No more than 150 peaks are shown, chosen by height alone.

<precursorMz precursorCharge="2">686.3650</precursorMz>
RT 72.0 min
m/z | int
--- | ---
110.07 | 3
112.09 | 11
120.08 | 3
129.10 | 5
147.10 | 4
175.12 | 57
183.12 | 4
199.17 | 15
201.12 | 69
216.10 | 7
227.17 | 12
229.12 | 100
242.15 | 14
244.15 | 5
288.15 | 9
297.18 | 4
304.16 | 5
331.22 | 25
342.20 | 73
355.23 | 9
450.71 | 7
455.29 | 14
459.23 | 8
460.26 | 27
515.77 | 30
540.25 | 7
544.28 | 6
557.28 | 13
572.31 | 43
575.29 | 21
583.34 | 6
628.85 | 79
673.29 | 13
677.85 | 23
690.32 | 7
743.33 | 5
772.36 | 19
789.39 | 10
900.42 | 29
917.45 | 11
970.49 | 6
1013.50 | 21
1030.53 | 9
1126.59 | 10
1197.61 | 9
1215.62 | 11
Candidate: DILLQVDDERR, probability 99%
Formula: C57H98N18O21 | Error: +0.0 ppm | Share of listed intensity explained: 89% | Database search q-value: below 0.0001 | From protein: Myosin-9 (MYH9, P14105) | Protein positions: 1846-1856 | Organism: Gallus gallus | Observed mass: 1370.715 Da | Residues whose order the peaks leave open: none
Identified fragments:
175.12: y1
331.22: y2
460.26: y3
575.29: y4
690.32: y5
789.39: y6
917.45: y7
459.23: y7²⁺
1030.53: y8
515.77: y8²⁺
572.31: y9²⁺
628.85: y10²⁺
229.12: b2
342.20: b3
455.29: b4
583.34: b5
1197.61: b10
557.28: y4-H2O
673.29: y5-NH3
772.36: y6-NH3
900.42: y7-NH3
450.71: y7-NH3²⁺
1013.50: y8-NH3
1126.59: y9-NH3
201.12: a2
677.85: precursor-NH3²⁺
227.17: int(IL)
242.15: int(LQ)
355.23: int(LLQ)
112.09: immonium R-NH3

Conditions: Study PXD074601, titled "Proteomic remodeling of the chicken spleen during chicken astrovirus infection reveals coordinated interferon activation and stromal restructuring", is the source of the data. Species of origin: Gallus gallus. Digest: trypsin. These spectra were measured on Q Exactive.